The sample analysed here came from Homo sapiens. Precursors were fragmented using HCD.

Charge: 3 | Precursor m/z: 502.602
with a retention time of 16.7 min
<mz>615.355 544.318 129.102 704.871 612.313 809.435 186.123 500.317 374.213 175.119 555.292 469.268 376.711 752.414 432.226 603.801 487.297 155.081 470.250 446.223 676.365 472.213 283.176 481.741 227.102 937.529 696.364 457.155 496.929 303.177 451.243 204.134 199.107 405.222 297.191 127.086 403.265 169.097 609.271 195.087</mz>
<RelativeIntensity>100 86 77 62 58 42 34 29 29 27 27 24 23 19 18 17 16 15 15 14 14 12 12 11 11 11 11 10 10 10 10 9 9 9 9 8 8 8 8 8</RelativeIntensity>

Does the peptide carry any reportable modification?
No, nothing to report.

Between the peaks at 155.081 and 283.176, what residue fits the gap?
The residue matching the gap of 128.095 is lysine (K), residue mass 128.095.

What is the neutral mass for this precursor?
From (m/z − 1.00728) × 3 we get 1504.784 Da.

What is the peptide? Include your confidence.
1. PGKNGDKGHAGLAGAR (prob. 99%)

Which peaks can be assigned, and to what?
ion	m/z
a2	127.086
b2	155.081
y1	175.119
internal GK	186.123
internal GH	195.087
b3	283.176
y3	303.177
y4	374.213
y8++	376.711
y9++	405.222
b9++	446.223
y14+++	451.243
y10++	469.268
y15+++	470.250
b10++	481.741
y5	487.297
parent-NH3+++	496.929
y6	544.318
y12++	555.292
y13-NH3++	603.801
y13++	612.313
y7	615.355
y14++	676.365
y15-NH3++	696.364
y15++	704.871
y8	752.414
y9	809.435
y10	937.529